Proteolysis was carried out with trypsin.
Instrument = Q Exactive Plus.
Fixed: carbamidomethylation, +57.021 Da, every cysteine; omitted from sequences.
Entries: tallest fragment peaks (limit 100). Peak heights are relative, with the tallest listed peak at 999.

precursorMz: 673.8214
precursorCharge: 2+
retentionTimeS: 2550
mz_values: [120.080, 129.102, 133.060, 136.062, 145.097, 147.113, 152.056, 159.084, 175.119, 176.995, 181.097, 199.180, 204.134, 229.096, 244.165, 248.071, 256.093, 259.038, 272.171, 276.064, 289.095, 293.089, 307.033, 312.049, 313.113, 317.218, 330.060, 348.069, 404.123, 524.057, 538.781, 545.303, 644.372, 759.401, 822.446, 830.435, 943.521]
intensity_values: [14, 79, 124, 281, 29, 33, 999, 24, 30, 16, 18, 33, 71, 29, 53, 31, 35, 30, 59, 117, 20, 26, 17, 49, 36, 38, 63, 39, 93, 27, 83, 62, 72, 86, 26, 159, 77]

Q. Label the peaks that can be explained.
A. y1 = 147.113; y2 = 204.134; y3 = 317.218; y5 = 545.303; y6 = 644.372; y7 = 759.401; y8 = 830.435; y9 = 943.521; b2 = 276.064; b3 = 404.123; y1-H2O = 129.102; a2 = 248.071

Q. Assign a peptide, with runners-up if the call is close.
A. DCQLADVNNIGK
Probability: 99%

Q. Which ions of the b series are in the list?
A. b2 and b3.

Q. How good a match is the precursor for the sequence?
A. By calculation the m/z is 673.8221, which means an error of -1.0 ppm.

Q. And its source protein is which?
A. Cytosol aminopeptidase (LAP3, P28838), residues 444 to 455.

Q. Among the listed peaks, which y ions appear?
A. y1, y2, y3, y5, y6, y7, y8 and y9.